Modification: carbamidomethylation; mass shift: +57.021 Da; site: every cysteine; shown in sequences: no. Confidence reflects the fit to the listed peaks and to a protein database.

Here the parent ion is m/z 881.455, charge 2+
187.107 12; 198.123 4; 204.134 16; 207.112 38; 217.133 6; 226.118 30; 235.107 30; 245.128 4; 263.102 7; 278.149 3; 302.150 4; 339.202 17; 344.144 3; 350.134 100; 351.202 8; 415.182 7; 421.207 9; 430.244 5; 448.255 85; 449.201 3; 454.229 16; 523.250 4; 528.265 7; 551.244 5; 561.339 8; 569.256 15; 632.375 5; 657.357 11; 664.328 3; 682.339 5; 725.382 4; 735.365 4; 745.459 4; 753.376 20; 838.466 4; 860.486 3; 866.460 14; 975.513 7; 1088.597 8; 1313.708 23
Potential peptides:
1. SFDVPQIDDLAIPFGK: 0.99
Mods: none; Monoisotopic mass: 1760.8985 Da; Matched intensity: 88%; Bond coverage: 12 of 15; Measured neutral mass: 1760.895 Da; Stretches of unproven order: S1-F2, P5-Q6, G15-K16
Fragment ions:
350.13: b3
448.26: y4
207.11: a2
226.12: int PQ
235.11: b2
1313.71: y12
339.20: int PQI
204.13: y2
454.23: int PQID
569.26: int PQIDD
187.11: y2-NH3
657.36: y12²⁺
421.21: a4
351.20: y3
1088.60: y10
561.34: y5
415.18: int DDLA
263.10: int FD
975.51: y9
217.13: int PF-CO
682.34: int PQIDDL
632.38: y6
430.24: y4-H2O
245.13: int PF
198.12: int PQ-CO
302.15: int PFG
745.46: y7
344.14: int IDD
449.20: b4
860.49: y8

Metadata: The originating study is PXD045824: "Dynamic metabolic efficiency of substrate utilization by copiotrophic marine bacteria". Species listed for the study: Alteromonas macleodii and Ruegeria pomeroyi DSS-3. Sample details: strain: DSS-3; material: cells; medium: acetate. Enzyme: trypsin. Spectra from Orbitrap Fusion.